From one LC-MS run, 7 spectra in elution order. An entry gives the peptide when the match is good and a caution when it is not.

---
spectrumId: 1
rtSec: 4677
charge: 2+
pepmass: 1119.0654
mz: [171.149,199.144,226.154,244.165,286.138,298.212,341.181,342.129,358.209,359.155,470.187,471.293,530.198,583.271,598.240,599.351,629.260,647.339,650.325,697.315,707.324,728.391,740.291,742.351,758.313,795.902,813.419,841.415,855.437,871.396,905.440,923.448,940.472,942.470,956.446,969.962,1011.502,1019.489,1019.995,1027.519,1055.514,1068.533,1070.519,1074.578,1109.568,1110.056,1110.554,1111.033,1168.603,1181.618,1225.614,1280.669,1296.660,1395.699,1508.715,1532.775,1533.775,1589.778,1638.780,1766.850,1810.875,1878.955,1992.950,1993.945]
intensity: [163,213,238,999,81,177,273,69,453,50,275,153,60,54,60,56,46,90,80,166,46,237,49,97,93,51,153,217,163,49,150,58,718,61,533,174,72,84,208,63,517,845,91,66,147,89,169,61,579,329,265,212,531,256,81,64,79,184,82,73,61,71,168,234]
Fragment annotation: 244.17 y2+; 358.21 y3+; 471.29 y4+; 599.35 y5+; 728.39 y6+; 940.47 y8+; 1011.50 y9+; 1068.53 y10+; 1181.62 y11+; 1280.67 y12+; 1395.70 y13+; 1532.78 y14+; 1589.78 y15+; 905.44 y17++; 969.96 y18++; 1019.49 y19++; 199.14 b2+; 298.21 b3+; 647.34 b6+; 841.42 b8+; 956.45 b9+; 1055.51 b10+; 1168.60 b11+; 1225.61 b12+; 1296.66 b13+; 1508.72 b15+; 1992.95 b19+; 226.15 y2-H2O+; 341.18 y3-NH3+; 923.45 y8-NH3+; 171.15 a2+; 813.42 a8+; 1027.52 a10+; 1109.57 precursor-H2O++; 1110.06 precursor-NH3++; 286.14 int(VEG); 342.13 int(PDE); 470.19 int(PDEQ); 583.27 int(PDEQL); 697.32 int(PDEQLN); 1020.00 y19++ iso1; 1110.55 precursor-NH3++ iso1; 1533.78 y14+ iso1; 1993.95 b19+ iso1
First choice: VVVEGYGHDVIGAPDEQLNPK with an M+1 precursor [near certain]
PTMs: none
Molecular formula: C99H154N26O33
Calculated monoisotopic mass: 2235.1172 Da
Matched intensity: 89%
Bonds covered: 16 of 20
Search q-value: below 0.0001
Measured neutral mass: 2236.116 Da (M+1 peak)
Order taken from the database: G5-Y6, P14-D15, P20-K21

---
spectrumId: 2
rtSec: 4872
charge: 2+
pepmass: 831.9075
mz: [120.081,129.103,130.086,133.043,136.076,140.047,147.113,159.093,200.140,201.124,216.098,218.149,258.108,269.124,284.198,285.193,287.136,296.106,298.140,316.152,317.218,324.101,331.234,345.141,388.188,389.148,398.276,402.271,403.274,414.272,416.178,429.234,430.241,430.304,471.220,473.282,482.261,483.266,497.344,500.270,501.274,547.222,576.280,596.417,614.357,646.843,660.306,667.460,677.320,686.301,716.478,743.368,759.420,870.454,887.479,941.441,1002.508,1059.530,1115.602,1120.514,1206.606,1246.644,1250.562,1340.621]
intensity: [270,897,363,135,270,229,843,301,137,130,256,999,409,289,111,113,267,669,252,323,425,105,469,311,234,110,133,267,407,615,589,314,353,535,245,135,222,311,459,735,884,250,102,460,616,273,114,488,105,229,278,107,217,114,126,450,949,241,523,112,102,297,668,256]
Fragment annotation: 147.11 y1+; 218.15 y2+; 317.22 y3+; 430.30 y4+; 759.42 y7+; 887.48 y8+; 1002.51 y9+; 1115.60 y10+; 1246.64 y11+; 287.14 b3+; 416.18 b4+; 547.22 b5+; 660.31 b6+; 129.10 y1-H2O+; 130.09 y1-NH3+; 200.14 y2-H2O+; 201.12 y2-NH3+; 870.45 y8-NH3+; 743.37 y13-H2O++; 269.12 b3-H2O+; 284.20 int(LVA); 345.14 int(SQE); 389.15 int(QEM)
First choice: ASQEMLDQDDVLVAK with an M+1 precursor [near certain]
PTMs: none
Molecular formula: C69H116N18O27S
Calculated monoisotopic mass: 1660.7978 Da
Matched intensity: 39%
Bonds covered: 10 of 14
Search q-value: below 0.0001
Measured neutral mass: 1661.800 Da (M+1 peak)
Order taken from the database: A1-Q3, D9-V11

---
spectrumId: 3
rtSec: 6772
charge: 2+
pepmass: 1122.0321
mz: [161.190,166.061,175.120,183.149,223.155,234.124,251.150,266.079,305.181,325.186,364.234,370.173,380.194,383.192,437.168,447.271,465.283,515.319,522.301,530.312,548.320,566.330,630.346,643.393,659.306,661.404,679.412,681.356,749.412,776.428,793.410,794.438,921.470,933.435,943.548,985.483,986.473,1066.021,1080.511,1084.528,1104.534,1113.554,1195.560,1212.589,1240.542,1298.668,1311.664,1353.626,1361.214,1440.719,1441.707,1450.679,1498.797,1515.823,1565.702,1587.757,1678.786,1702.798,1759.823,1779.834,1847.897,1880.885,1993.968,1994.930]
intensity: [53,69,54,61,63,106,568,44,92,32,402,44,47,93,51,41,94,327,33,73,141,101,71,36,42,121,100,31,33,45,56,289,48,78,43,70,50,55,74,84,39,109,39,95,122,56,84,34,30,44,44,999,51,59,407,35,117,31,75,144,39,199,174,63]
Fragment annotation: 305.18 y3+; 515.32 y5+; 630.35 y6+; 793.41 y7+; 921.47 y8+; 1084.53 y9+; 1212.59 y10+; 1311.66 y11+; 1440.72 y12+; 1587.76 y13+; 1702.80 y14+; 1759.82 y15+; 985.48 y17++; 370.17 b4+; 1994.93 b18+; 1195.56 y10-NH3+
First choice: GTNPLGDFEVQYQYDPIGTK with an M+1 precursor [very likely]; else GTN[Deamidated]PLGDFEVQYQYDPIGTK [long shot]
PTMs: none
Molecular formula: C101H148N24O34
Calculated monoisotopic mass: 2241.0590 Da
Matched intensity: 18%
Bonds covered: 15 of 19
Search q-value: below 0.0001
Measured neutral mass: 2242.050 Da (M+1 peak)
Order taken from the database: G1-N3, P16-I17, T19-K20

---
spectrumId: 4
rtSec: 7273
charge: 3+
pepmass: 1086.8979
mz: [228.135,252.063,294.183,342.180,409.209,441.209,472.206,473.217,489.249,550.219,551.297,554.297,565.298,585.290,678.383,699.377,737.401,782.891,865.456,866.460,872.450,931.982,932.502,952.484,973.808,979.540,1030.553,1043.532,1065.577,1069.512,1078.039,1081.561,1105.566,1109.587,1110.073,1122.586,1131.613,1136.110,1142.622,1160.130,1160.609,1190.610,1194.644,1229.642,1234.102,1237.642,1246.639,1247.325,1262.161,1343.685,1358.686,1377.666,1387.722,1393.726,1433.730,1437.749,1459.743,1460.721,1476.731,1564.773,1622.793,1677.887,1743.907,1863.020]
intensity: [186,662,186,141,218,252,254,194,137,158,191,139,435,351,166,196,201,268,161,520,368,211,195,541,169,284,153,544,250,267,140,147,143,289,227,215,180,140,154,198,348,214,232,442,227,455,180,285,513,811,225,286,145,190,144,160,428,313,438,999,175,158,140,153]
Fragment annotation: 551.30 y5+; 737.40 y7+; 865.46 y8+; 952.48 y9+; 1065.58 y10+; 1564.77 y14+; 782.89 y14++; 1677.89 y15+; 931.98 y17++; 1109.59 y21++; 1160.13 y22++; 1262.16 y24++; 1343.69 y25++; 554.30 b6-H2O+; 1377.67 b14-H2O+; 866.46 y8+ iso1
First choice: ISANSVYGFTGAQVGKLPC[Carbamidomethyl]LEISQSVTAFGR with an M+1 precursor [very likely]
PTMs: carbamidomethylation on C19
Molecular formula: C144H229N39O45S
Calculated monoisotopic mass: 3256.6550 Da
Matched intensity: 33%
Bonds covered: 12 of 30
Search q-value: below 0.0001
Measured neutral mass: 3257.672 Da (M+1 peak)
Order taken from the database: I1-V6, G8-F9, G11-V14, G15-K16, P18-E21, S25-V26, T27-R31

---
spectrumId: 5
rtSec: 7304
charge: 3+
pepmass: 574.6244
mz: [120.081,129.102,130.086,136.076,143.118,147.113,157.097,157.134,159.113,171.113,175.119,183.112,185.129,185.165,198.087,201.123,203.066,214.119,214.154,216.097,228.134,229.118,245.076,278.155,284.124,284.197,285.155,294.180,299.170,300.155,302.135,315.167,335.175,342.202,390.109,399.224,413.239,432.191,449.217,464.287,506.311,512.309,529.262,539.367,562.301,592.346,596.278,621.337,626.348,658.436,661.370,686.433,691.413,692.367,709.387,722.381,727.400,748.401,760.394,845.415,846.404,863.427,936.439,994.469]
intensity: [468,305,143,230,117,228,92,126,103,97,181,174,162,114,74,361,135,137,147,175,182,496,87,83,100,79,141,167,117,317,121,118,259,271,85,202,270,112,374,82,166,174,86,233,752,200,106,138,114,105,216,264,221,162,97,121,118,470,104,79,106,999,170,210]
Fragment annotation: 147.11 y1+; 294.18 y2+; 464.29 y4+; 592.35 y5+; 691.41 y6+; 760.39 y13++; 203.07 b2+; 302.14 b3+; 529.26 b5+; 129.10 y1-H2O+; 130.09 y1-NH3+; 284.12 b3-H2O+; 120.08 F immonium
First choice: SDVNLC[Carbamidomethyl]NDLVQAVFK [near certain]
PTMs: carbamidomethylation on C6
Molecular formula: C74H120N20O25S
Calculated monoisotopic mass: 1720.8454 Da
Matched intensity: 19%
Bonds covered: 8 of 14
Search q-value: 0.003
Measured neutral mass: 1720.851 Da
Order taken from the database: S1-D2, N4-L5, C6-L9, A12-V13

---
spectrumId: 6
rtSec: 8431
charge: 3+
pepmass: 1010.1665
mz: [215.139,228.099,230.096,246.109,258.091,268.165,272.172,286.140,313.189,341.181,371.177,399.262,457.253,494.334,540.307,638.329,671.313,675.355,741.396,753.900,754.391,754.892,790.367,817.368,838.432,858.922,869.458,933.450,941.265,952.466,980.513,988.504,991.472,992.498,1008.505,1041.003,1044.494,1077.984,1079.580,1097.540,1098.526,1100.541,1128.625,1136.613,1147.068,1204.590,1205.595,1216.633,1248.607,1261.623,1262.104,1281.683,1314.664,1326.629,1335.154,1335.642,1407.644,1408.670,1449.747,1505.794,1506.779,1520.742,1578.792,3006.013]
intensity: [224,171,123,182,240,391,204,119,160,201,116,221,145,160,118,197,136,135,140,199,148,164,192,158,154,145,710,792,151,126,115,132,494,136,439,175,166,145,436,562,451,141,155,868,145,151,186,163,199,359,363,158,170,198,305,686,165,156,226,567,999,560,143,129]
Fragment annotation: 838.43 y7+; 790.37 y13++; 991.47 y17++; 1041.00 y18++; 1097.54 y19++; 1147.07 y20++; 1204.59 y21++; 1262.10 y22++; 1335.64 y23++; 246.11 b3+; 1326.63 y23-H2O++; 228.10 b3-H2O+; 341.18 b4-H2O+; 817.37 b8-H2O+
First choice: SGTIFDN[Deamidated]VLVTDSVEHAEQFAKETFDK [likely]; else SGTIFDNVLVTDSVEHAEQFAKETFDK with an M+1 precursor [long shot]
Measured neutral mass: 3027.478 Da

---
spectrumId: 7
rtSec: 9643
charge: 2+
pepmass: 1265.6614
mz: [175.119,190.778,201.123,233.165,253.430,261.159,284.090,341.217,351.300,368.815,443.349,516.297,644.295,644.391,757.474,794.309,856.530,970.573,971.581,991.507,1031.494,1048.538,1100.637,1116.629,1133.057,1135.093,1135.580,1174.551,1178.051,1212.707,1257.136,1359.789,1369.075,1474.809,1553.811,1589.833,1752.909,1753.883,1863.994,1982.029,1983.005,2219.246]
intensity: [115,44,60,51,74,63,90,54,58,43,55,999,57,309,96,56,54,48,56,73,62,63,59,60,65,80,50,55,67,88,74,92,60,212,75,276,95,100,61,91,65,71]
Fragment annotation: 175.12 y1+; 516.30 y4+; 644.39 y5+; 757.47 y6+; 856.53 y7+; 970.57 y8+; 1212.71 y10+; 1359.79 y11+; 1474.81 y12+; 1589.83 y13+; 1752.91 y14+; 1982.03 y16+; 991.51 y16++; 1135.09 y19++; 261.16 b2+; 233.17 a2+; 201.12 int(LS); 971.58 y8+ iso1
First choice: FLSSLTQYDDFLENVLKPLMR with an M+1 precursor [near certain]
PTMs: none
Molecular formula: C116H181N27O34S
Calculated monoisotopic mass: 2528.2985 Da
Matched intensity: 65%
Bonds covered: 13 of 20
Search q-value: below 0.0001
Measured neutral mass: 2529.308 Da (M+1 peak)
Order taken from the database: F1-L2, S3-L5, T6-Q7, L12-E13, P18-M20

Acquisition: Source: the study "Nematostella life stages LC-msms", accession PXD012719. Taxon: Nematostella vectensis. The protein sample was treated with trypsin for digestion. Acquired on Q Exactive with HCD.